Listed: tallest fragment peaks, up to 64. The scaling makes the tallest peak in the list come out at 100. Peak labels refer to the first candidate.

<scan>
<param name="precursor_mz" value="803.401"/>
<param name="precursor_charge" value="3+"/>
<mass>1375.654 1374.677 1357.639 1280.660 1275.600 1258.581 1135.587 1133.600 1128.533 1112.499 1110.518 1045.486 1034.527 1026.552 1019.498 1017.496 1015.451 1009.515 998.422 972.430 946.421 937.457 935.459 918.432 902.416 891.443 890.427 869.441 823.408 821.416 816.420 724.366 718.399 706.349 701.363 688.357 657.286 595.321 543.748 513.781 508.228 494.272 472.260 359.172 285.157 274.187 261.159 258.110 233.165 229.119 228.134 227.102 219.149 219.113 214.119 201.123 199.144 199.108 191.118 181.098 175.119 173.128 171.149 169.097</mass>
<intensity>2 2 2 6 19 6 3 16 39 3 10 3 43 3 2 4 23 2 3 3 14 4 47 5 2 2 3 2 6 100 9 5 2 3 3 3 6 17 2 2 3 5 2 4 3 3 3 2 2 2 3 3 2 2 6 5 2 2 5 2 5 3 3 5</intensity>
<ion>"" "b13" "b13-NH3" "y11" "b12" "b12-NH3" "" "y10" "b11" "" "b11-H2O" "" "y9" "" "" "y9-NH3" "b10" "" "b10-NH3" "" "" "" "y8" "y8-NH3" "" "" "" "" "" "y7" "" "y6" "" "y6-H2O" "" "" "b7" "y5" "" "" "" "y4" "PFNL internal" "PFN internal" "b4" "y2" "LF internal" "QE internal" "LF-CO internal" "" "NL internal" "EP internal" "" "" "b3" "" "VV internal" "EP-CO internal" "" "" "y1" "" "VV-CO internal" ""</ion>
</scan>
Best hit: GVGADQEPFNLFVVNPETGYVR
Posterior probability: 99%
Close rivals: none close
PTMs: none; Formula: C109H162N28O34; Calculated monoisotopic mass: 2407.1808 Da; Intensity explained: 79%; Species: Danio rerio

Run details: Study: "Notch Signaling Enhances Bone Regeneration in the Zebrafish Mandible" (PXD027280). The sample was prepared from Danio rerio. Conditions of this sample: material: regenerating mandible tissue. The protease used was trypsin. The measurements were made on Q Exactive HF. Peaks come from MaxQuant's processed lists, in which most multiply charged fragments are given as 1+.